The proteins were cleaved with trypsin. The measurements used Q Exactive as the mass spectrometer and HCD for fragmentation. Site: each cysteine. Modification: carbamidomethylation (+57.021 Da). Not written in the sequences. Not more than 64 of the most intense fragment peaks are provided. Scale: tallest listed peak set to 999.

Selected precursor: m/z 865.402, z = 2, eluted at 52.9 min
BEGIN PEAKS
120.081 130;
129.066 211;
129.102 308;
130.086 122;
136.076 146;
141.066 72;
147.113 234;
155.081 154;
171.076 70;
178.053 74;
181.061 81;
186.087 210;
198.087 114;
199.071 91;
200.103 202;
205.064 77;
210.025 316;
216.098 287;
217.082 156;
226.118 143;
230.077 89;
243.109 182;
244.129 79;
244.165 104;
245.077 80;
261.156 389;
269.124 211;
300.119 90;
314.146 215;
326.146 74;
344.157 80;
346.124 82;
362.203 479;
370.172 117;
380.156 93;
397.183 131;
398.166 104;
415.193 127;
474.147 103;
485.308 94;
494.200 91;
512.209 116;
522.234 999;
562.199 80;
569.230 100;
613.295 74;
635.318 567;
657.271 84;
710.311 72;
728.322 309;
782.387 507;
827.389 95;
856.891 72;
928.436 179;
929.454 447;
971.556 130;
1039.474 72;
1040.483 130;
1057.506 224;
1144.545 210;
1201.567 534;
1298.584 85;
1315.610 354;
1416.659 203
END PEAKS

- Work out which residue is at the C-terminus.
  That is lysine (K).

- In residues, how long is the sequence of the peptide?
  Number of residues: 16.

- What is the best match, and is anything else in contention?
  - AGANTNGSQFFLCTNK	99%

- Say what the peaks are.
  * 147.113 = y1
* 261.156 = y2
* 362.203 = y3
* 522.234 = y4
* 635.318 = y5
* 782.387 = y6
* 929.454 = y7
* 1057.506 = y8
* 1144.545 = y9
* 1201.567 = y10
* 1315.610 = y11
* 1416.659 = y12
* 129.066 = b2
* 200.103 = b3
* 314.146 = b4
* 415.193 = b5
* 129.102 = y1-H2O
* 130.086 = y1-NH3
* 244.129 = y2-NH3
* 1040.483 = y8-NH3
* 1298.584 = y11-NH3
* 397.183 = b5-H2O
* 398.166 = b5-NH3
* 512.209 = b6-NH3
* 569.230 = b7-NH3
* 856.891 = parent-NH3 2+
* 186.087 = int(AN)
* 198.087 = int(NT-H2O)
* 216.098 = int(NT)
* 243.109 = int(GAN)
* 344.157 = int(GANT)
* 120.081 = imm F

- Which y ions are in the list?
  y1, y2, y3, y4, y5, y6, y7, y8, y9, y10, y11 and y12.

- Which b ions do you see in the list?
  b2, b3, b4 and b5.

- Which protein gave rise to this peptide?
  Peptidyl-prolyl cis-trans isomerase (PLOB_00030013, A0ABN8NWU6), residues 142 to 157.